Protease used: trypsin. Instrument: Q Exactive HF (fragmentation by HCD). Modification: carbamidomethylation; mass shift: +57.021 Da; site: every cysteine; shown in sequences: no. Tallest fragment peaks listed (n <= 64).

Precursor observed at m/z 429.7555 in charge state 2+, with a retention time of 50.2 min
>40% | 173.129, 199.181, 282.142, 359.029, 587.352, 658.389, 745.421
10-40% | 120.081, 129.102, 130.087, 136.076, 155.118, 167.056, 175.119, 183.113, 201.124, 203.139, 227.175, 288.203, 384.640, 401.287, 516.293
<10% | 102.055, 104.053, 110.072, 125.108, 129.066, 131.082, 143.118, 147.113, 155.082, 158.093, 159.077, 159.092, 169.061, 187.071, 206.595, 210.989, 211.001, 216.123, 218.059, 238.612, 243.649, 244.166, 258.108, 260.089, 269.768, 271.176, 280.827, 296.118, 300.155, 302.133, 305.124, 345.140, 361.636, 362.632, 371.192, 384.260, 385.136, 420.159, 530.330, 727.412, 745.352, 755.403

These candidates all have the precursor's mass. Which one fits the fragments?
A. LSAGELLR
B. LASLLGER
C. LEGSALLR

A fits best. Matched b and y ions by option: 8 for A, 3 for B and 5 for C.

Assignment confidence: 99%
Annotation:
| m/z | ion |
|---|---|
| 102.055 | imm(E) |
| 129.066 | AG internal |
| 131.082 | SA-CO internal |
| 158.093 | y1-NH3 |
| 159.077 | SA internal |
| 169.061 | GE-H2O internal |
| 173.129 | a2 |
| 175.119 | y1 |
| 183.113 | b2-H2O |
| 187.071 | GE internal |
| 199.181 | LL-CO internal |
| 201.124 | b2 |
| 227.175 | LL internal |
| 244.166 | a3 |
| 258.108 | AGE internal |
| 271.176 | y2-NH3 |
| 288.203 | y2 |
| 300.155 | GEL internal |
| 345.140 | SAGE internal |
| 371.192 | AGEL internal |
| 384.260 | y3-NH3 |
| 401.287 | y3 |
| 530.330 | y4 |
| 587.352 | y5 |
| 658.389 | y6 |
| 727.412 | y7-H2O |
| 745.421 | y7 |